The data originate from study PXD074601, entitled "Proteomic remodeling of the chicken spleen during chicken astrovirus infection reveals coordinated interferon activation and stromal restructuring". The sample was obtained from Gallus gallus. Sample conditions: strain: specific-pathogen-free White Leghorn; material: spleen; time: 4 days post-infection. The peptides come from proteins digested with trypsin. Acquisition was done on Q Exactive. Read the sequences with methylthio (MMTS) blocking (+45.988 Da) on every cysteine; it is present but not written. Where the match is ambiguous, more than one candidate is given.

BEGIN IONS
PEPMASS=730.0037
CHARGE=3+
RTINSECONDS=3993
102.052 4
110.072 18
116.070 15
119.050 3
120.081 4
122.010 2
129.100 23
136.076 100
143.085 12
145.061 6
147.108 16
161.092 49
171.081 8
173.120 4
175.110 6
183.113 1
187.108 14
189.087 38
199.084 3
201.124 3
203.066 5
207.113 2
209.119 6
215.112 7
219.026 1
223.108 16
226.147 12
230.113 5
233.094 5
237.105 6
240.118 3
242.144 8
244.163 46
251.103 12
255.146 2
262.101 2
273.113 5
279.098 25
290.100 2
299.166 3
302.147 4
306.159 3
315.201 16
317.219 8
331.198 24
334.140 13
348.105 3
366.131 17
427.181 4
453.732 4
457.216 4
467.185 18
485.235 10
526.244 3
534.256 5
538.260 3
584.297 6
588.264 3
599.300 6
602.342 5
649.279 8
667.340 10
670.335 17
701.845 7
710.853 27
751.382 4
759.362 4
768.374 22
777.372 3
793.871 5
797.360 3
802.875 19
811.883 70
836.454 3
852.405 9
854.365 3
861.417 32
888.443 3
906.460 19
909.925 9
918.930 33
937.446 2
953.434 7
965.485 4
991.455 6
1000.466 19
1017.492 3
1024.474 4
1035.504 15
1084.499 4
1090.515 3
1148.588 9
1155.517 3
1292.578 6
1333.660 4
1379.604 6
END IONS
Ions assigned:
110.072  immonium H
136.076  immonium Y
145.061  internal-SG
161.092  a2
187.108  internal-VS
189.087  b2
203.066  internal-SD
223.108  internal-SY-CO
233.094  internal-SY-H2O
244.163  y2
251.103  internal-SY
279.098  internal-YD
290.100  internal-SDS
331.198  y3
334.140  b3-H2O
366.131  internal-SYD
453.732  y8²⁺
599.300  y5
667.340  y12²⁺
670.335  y6
701.845  y13-H2O²⁺
710.853  y13²⁺
751.382  y7-H2O
759.362  y14-H2O²⁺
768.374  y14²⁺
802.875  y15-H2O²⁺
811.883  y15²⁺
852.405  y16-H2O²⁺
861.417  y16²⁺
888.443  y8-H2O
906.460  y8
909.925  y17-H2O²⁺
918.930  y17²⁺
991.455  y18-H2O²⁺
1000.466  y18²⁺
1017.492  y9-H2O
1035.504  y9
1148.588  y10
1333.660  y12
Leading candidate: TSYDVSDSGQLEHVAMHSPK
Assignment confidence: 0.99
Alternatives: none in contention
Modified residues: none | Theoretical neutral mass: 2186.9902 Da | Error: -0.4 ppm | Intensity explained: 69% | Source protein: ATP-dependent 6-phosphofructokinase (PFKP, A0A8V0XHN0) | Taxon: Gallus gallus | Order not fixed by the main ion series: T1-S2, G9-Q10, H13-V14, M16-H17, P19-K20